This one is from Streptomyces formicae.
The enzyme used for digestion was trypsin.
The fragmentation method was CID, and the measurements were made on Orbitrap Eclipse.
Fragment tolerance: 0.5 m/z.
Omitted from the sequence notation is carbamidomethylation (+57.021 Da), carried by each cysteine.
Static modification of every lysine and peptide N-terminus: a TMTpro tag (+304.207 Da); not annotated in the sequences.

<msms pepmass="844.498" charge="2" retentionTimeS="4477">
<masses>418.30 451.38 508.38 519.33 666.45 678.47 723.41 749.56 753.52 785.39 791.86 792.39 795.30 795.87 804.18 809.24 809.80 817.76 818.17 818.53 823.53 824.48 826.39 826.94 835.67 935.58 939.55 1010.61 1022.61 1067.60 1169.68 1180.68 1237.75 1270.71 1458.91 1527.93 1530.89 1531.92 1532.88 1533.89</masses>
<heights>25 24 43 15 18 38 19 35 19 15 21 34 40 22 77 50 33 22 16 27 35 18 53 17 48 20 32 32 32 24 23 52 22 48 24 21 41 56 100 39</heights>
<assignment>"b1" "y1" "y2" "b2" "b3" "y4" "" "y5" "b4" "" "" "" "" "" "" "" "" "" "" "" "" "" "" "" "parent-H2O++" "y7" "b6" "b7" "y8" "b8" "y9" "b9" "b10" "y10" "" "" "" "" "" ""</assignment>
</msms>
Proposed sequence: LTFSGEAGIGK - high
Mods: only the fixed ones
Calculated mass: 1686.9802 Da
Explained intensity: 41%
Bond coverage: 9 of 10
Protein: Cys-tRNA(Pro) deacylase YbaK (KY5_7030, A0A291QKF2)
Observed mass: 1686.981 Da